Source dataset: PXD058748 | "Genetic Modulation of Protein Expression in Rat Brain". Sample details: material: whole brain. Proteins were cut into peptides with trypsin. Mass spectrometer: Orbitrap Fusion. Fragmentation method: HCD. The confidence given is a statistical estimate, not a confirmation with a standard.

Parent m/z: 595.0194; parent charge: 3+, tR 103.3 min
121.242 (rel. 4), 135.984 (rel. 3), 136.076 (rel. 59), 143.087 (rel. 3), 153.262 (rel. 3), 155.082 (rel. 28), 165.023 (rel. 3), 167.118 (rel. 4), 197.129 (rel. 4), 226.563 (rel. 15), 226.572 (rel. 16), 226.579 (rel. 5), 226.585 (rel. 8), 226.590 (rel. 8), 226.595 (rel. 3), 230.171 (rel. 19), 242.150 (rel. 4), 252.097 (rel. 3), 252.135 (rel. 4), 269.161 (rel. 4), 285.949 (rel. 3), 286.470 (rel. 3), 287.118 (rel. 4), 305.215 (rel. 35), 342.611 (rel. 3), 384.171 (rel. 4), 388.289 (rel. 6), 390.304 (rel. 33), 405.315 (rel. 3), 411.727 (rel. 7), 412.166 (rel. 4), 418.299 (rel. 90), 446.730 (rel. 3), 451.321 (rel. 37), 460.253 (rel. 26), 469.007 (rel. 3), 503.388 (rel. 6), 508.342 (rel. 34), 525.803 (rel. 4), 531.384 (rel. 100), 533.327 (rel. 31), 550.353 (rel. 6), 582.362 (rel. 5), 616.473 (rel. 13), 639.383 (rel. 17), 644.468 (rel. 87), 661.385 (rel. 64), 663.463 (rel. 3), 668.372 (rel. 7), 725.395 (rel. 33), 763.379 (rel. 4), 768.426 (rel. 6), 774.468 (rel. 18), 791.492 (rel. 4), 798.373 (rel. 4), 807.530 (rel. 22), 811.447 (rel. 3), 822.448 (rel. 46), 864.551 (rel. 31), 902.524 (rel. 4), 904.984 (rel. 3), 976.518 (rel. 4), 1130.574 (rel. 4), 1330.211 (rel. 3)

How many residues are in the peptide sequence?
Number of residues: 10.

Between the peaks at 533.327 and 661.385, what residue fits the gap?
The peaks are 128.058 apart, matching glutamine (Q) with residue mass 128.059.

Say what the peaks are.
y1	451.321
y2	582.362
y3	639.383
y4	768.426
b1	418.299
b2	533.327
b3	661.385
b4	774.468
b5	902.524
a1	390.304
intact tag	305.215

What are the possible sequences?
(tmtpro)-LDQLQLEGMK(tmtpro)
Conf.: good